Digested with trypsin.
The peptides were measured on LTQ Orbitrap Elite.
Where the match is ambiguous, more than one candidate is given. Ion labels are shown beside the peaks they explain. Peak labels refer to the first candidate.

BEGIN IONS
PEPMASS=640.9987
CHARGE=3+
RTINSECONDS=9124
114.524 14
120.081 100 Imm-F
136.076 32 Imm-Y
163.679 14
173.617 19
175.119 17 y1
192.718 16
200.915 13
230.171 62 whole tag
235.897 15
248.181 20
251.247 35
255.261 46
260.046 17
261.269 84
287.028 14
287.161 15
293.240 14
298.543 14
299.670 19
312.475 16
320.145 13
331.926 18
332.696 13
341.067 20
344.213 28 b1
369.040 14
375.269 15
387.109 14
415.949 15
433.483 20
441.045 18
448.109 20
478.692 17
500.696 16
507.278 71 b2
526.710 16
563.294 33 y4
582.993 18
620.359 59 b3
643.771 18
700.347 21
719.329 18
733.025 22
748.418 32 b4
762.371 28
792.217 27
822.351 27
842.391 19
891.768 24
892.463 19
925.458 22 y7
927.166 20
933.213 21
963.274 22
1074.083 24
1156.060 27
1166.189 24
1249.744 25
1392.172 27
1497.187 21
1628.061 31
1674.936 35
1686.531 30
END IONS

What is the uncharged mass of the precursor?
The value is 1919.974 Da, the product of (m/z − 1.00728) and 3.

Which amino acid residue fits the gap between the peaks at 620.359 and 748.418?
The separation is 128.059, consistent with glutamine (Q) at residue mass 128.059.

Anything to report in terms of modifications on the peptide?
Yes. Modification(s): a TMT 6/10/11-plex tag on the N-terminus.

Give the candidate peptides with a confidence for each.
[TMT6plex]-NYLQTFFTNPQYR - almost certain, 99%

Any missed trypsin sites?
No.

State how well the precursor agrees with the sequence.
Calculation gives m/z 640.9984, hence an error of +0.5 ppm.

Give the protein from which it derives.
Calpain, invertebrate (MGAL_10B085742, A0A8B6BV54), residues 283 to 295.

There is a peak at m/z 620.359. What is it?
The m/z 620.359 peak is b3, meaning the first 3 residues (NYL), charge 1+.